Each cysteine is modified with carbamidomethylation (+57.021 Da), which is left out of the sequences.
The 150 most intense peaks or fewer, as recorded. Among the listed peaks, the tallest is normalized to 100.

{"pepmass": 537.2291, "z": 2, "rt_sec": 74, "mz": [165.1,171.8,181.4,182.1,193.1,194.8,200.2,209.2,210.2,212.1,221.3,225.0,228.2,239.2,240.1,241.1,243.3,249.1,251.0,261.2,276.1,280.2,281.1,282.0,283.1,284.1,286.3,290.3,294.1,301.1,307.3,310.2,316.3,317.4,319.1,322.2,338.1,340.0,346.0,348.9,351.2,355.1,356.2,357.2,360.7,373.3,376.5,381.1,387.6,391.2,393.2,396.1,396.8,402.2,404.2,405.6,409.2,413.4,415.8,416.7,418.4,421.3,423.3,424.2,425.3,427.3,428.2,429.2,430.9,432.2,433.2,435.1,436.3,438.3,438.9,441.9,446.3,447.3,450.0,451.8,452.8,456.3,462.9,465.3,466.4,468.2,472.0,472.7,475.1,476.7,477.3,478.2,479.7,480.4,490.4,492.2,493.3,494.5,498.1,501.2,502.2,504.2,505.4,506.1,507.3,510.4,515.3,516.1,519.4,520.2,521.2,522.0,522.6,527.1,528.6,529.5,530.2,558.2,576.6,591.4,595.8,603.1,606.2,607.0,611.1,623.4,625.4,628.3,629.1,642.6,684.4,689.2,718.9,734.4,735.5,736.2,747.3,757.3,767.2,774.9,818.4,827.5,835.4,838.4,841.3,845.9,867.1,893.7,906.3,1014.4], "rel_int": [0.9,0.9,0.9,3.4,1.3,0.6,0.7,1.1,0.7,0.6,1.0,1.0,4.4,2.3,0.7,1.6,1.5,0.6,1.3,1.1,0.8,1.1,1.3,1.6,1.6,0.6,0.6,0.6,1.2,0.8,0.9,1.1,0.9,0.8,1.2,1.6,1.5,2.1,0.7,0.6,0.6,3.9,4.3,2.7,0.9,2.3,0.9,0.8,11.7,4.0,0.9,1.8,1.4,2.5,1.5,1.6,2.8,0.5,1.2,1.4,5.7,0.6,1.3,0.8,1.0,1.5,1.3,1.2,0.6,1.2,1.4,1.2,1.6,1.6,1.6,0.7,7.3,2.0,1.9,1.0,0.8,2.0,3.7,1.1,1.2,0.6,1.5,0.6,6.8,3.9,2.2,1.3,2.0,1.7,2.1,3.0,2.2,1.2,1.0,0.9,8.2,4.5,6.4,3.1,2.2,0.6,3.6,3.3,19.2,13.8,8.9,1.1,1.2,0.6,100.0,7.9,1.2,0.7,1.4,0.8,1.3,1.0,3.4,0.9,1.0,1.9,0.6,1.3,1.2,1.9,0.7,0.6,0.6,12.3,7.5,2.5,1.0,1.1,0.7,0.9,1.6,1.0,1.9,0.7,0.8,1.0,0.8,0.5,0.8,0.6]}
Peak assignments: 182.1 y1, 239.2 y2, 446.3 b3, 447.3 b3 isotope, 528.6 prec-H2O 2+, 606.2 b4, 734.4 b5, 735.5 b5 isotope
Shortlist:
1. RCECKTGY	99%
PTMs: only the fixed ones
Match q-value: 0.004
From protein: Fibulin-1 (FBLN1, P23142)
Protein positions: 381-388
Protein's organism: Homo sapiens
Observed mass: 1072.444 Da
Residues the ladder does not order: R1-E3

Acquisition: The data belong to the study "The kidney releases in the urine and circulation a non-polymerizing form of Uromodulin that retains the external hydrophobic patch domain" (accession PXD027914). The origin of the sample is Homo sapiens. The sample: method: Orbitrap Fusion Lumos, chymotrypsin digest, CID. For digestion, chymotrypsin was used. Peptide fragmentation: CID. MS2 resolution: low (0.5 m/z tolerance).